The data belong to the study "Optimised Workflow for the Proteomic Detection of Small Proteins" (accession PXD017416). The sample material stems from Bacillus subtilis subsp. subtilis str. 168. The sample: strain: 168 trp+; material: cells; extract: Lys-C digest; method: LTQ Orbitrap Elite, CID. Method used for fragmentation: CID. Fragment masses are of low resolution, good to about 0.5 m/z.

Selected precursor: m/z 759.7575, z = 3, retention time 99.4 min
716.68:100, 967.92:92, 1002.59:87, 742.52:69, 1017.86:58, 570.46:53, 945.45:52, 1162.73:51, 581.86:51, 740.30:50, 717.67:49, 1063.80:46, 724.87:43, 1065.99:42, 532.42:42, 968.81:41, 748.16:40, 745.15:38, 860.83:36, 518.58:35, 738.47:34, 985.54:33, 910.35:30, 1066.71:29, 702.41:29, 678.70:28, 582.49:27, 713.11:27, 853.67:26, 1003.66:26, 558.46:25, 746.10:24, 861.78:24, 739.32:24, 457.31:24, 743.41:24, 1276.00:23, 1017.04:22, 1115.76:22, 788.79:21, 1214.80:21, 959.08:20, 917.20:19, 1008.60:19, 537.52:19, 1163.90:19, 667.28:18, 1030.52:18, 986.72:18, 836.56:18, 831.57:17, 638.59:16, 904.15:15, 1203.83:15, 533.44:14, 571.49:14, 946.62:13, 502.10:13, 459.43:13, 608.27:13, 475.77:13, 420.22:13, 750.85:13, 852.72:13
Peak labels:
| m/z | ion |
|---|---|
| 459.43 | y(4) |
| 702.41 | y(6) +NE |
| 831.57 | y(7) +E |
| 945.45 | y(8) +N |
| 1002.59 | y(9) +G |
| 558.46 | y(10) 2+ +I |
| 1214.80 | y(11) +V |
| 713.11 | y(13) 2+ +PI |
| 853.67 | b(8) |
| 475.77 | b(9) 2+ +P |
| 1063.80 | b(10) +I |
| 532.42 | b(10) 2+ |
| 1162.73 | b(11) +V |
| 581.86 | b(11) 2+ |
| 638.59 | b(12) 2+ +I |
| 667.28 | b(13) 2+ +G |
| 788.79 | b(15) 2+ +NE |
| 910.35 | b(17) 2+ +NE |
| 1030.52 | b(19) 2+ +IQ |
| 1065.99 | b(20) 2+ +A |
| 836.56 | b(16)-H2O 2+ or b(8)-NH3 |
| 946.62 | y(8) iso1 |
| 1003.66 | y(9) iso1 |
| 1163.90 | b(11) iso1 |
First choice: (+43.01)-LAGNKVLNPIVIGNENEIQAK (low); else LAGNK(+43.01)VLNPIVIGNENEIQAK (very low)
Localization is not certain.
Neutral mass: 2276.251 Da